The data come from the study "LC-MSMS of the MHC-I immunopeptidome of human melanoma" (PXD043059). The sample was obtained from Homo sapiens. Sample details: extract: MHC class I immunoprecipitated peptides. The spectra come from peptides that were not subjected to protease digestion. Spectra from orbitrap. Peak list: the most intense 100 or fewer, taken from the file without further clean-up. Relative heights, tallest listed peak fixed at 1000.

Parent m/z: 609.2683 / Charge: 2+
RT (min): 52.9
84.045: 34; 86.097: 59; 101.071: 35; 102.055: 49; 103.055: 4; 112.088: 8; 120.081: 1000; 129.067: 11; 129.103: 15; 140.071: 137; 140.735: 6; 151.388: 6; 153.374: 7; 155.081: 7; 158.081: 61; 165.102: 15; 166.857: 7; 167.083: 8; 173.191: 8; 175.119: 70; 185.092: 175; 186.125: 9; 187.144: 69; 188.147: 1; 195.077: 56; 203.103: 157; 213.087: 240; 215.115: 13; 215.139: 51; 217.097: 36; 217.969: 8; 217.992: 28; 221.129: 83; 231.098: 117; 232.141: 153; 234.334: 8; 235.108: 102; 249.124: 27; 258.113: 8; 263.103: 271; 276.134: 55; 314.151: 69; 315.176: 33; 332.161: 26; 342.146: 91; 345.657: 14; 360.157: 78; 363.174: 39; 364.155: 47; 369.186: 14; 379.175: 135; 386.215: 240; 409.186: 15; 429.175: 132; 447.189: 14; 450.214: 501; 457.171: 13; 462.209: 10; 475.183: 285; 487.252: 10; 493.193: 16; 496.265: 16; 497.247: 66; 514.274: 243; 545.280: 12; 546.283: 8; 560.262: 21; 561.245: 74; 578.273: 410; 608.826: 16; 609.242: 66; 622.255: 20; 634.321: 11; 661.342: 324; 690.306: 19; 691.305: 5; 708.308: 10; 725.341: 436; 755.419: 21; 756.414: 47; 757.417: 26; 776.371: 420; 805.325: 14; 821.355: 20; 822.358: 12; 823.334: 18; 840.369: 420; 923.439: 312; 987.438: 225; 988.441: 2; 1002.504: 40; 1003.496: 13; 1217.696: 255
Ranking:
1) ETFDFQAM(+15.99)GR	99%
Calculated mass: 1216.5183 Da | Precursor error: +3.1 ppm | Matched intensity: 78% | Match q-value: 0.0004 | Protein match: Cytoplasmic dynein 1 heavy chain 1 (DYNC1H1, Q14204) | Protein positions: 1934-1943 | Observed mass: 1216.522 Da
Peak annotations:
ion	m/z
imm E-H2O	84.045
imm Q	101.071
a1	102.055
imm R-NH3	112.088
imm F	120.081
y1	175.119
a2	203.103
b2-H2O	213.087
y2-NH3	215.115
internal TF-CO	221.129
b2	231.098
y2	232.141
internal FD-CO	235.108
internal TF	249.124
internal FD	263.103
internal FQ	276.134
y3-CH4SO	315.176
b3-H2O	360.157
y6^2+	363.174
y3	379.175
y4-CH4SO	386.215
y4	450.214
b4-H2O	475.183
b4	493.193
y5-CH4SO	514.274
y5-NH3	561.245
y5	578.273
b5-H2O	622.255
y6-CH4SO	661.342
y6-NH3	708.308
y6	725.341
y7-CH4SO	776.371
b7-H2O	821.355
b7-H2O 13C	822.358
y7	840.369
y8-CH4SO	923.439
y8	987.438
y8 13C	988.441